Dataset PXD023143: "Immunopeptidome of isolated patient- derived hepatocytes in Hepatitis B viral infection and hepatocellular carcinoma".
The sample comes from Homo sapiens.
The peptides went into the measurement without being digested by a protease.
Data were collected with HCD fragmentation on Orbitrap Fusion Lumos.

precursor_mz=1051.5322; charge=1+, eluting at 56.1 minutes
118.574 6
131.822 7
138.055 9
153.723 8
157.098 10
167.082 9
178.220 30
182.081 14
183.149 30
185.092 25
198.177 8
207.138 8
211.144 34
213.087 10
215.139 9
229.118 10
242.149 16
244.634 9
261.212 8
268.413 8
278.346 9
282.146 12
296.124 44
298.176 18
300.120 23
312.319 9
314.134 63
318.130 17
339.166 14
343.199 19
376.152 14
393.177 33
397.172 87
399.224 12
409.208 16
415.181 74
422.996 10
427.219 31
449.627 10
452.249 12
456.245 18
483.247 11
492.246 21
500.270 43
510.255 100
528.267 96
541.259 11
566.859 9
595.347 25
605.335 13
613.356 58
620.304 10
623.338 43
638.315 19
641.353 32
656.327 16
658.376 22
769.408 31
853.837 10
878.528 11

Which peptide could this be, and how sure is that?
LPSETIQTY, 0.99

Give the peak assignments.
y1 182.081; a2 183.149; b2 211.144; PSE-H2O internal 296.124; b3 298.176; SET-H2O internal 300.120; PSE internal 314.134; SET internal 318.130; TIQ internal 343.199; y3-H2O 393.177; a4 399.224; b4-H2O 409.208; PSET internal 415.181; b4 427.219; a5 500.270; b5-H2O 510.255; b5 528.267; a6 613.356; b6-H2O 623.338; b6 641.353; PSETIQ internal 656.327; b7 769.408

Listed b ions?
b2, b3, b4, b5, b6 and b7.

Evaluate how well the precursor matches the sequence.
The calculated m/z is 1051.5306, so the error is +1.5 ppm.